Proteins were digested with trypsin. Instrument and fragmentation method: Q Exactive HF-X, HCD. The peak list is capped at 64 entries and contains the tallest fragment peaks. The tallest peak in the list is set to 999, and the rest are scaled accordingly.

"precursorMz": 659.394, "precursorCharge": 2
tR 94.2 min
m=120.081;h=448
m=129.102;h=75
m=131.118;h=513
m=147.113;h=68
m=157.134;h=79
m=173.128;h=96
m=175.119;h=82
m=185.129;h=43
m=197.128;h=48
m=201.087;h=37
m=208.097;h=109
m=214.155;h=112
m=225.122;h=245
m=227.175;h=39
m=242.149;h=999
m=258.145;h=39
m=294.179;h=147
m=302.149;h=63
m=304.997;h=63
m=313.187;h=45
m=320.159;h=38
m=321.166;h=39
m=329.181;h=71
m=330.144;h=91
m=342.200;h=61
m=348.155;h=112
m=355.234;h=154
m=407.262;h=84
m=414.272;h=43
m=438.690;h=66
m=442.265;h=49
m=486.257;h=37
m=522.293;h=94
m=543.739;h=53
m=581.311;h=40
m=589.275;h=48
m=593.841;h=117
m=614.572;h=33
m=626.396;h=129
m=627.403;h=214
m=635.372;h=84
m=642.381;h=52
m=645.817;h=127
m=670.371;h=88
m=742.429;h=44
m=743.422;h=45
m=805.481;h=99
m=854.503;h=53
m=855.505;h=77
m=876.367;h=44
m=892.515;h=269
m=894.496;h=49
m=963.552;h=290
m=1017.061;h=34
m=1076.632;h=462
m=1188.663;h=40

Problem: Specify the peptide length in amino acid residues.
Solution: The peptide is 12 residues long.

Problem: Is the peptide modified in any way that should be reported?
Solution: No, none to report.

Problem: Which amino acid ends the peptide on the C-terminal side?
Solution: That is lysine (K).

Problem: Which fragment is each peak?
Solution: 120.081 Imm-F | 129.102 y1-H2O | 147.113 y1 | 157.134 internal LA-CO | 185.129 internal LA | 214.155 a2 | 225.122 b2-NH3 | 227.175 internal IL | 242.149 b2 | 258.145 internal SGI | 294.179 y2 | 313.187 internal QLA | 329.181 internal LASG | 342.200 internal ILD | 355.234 b3 | 407.262 y3 | 522.293 y4 | 593.841 y11-H2O(2+) | 635.372 y5 | 805.481 y7 | 892.515 y8 | 894.496 b9-NH3 | 963.552 y9 | 1076.632 y10

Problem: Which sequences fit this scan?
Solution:
- LQLASGILDIFK - 99%

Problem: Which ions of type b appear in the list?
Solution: b2 and b3.

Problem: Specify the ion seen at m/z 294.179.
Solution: Identity of m/z 294.179: y2 - the last 2 residues (FK), charge 1+.

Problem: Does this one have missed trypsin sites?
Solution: No, none.